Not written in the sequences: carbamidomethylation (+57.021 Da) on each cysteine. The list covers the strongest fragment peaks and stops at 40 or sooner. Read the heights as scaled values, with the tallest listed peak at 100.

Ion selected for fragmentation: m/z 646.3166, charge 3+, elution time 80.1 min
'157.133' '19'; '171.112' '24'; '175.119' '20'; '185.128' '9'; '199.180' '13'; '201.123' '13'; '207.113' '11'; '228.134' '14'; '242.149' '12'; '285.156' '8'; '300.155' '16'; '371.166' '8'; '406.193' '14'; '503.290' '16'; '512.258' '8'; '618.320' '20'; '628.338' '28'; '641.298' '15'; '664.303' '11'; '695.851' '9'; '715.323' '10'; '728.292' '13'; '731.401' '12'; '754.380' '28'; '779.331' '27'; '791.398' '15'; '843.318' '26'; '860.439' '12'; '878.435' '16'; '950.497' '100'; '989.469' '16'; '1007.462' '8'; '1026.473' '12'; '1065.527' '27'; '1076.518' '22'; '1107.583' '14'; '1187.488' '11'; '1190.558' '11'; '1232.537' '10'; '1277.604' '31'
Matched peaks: 728.292 -> y(6); 843.318 -> y(7); 171.112 -> b(2); 300.155 -> b(3); 201.123 -> y(2)-NH3
Best hit: GIEVQGVALNLDSM(ox)M(ox)EAK 60%

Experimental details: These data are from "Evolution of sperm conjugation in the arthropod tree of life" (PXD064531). The sample: organism: Cuerna striata; material: spermatostyles (pooled from several males); extract: SDS-PAGE gel slice, in-gel tryptic digest; fraction: gel slice 2. The proteins underwent trypsin digestion. The instrument used was Orbitrap Fusion Lumos.